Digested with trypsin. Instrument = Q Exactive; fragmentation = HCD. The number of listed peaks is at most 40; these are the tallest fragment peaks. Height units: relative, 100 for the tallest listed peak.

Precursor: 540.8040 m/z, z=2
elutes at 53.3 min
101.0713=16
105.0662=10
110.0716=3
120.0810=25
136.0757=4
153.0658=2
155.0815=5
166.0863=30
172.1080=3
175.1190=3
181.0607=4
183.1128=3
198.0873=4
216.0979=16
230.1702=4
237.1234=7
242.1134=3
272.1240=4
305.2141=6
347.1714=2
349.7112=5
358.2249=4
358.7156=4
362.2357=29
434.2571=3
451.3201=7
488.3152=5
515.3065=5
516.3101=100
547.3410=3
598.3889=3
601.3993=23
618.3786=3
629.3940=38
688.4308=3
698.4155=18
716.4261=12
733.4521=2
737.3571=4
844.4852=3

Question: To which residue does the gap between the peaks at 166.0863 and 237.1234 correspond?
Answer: Gap of 71.0371 observed, consistent with residue mass 71.0371 for alanine (A).

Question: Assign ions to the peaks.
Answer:
mz,ion
166.09,y(1)
237.12,y(2)
362.24,b(1)
516.31,b(3)
629.39,b(4)
716.43,b(5)
844.49,b(6)
347.17,y(3)-H2O
698.42,b(5)-H2O
488.32,a(3)
601.40,a(4)
688.43,a(5)
155.08,internal PG
198.09,internal SQ-H2O
216.10,internal SQ
101.07,imm(Q)
120.08,imm(F)
305.21,intact tag

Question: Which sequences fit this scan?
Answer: [TMTpro]-GPGLSQAF
Reliability: very high, 99%

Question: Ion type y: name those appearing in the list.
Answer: y1 and y2.

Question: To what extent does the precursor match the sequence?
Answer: Error in ppm: -0.1 (calculated m/z 540.8041).

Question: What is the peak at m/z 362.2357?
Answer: The peak at m/z 362.2357 is b(1): the first residue (G), charge 1+.

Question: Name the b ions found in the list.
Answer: b1, b3, b4, b5 and b6.